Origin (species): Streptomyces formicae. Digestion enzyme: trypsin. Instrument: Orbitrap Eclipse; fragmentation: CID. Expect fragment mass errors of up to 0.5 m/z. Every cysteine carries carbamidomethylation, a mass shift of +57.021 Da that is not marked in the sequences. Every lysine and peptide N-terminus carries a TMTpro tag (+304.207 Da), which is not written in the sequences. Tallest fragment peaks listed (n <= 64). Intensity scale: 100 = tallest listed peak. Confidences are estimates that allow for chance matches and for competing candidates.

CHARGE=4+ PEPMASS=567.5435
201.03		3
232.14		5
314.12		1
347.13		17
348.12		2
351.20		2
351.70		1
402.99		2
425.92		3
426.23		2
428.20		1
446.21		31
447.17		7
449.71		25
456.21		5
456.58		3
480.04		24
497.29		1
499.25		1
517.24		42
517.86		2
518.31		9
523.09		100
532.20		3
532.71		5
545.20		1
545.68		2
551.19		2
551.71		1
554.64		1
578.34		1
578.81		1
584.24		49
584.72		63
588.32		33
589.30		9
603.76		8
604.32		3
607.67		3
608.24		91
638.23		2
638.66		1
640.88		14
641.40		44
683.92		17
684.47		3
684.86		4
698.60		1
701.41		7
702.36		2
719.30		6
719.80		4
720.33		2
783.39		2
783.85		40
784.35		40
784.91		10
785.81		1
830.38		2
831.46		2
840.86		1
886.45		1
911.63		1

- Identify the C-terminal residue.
  Arginine, i.e. R.

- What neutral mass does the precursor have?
  The expression (m/z − 1.00728) × 4 evaluates to 2266.145 Da.

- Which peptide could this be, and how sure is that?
  PAGSHPAAAAACAELAAVDGR
Est. probability: 99%
Alternatives: none

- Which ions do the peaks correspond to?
  232.14  y2
347.13  y3
351.20  y7++
446.21  y4
447.17  y4 isotope
517.24  y5
532.71  b9++
588.32  y6
589.30  y6 isotope
603.76  b11++
683.92  b12++
701.41  y7
702.36  y7 isotope
719.30  b13++
784.35  b14++
830.38  y8
831.46  y8 isotope

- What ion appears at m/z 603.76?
  m/z: 603.76 | Ion: b11++ | Description: the first 11 residues (PAGSHPAAAAA), charge 2+

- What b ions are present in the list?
  b9, b11, b12, b13 and b14.

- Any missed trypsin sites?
  No missed sites.

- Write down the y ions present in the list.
  y2, y3, y4, y5, y6, y7 and y8.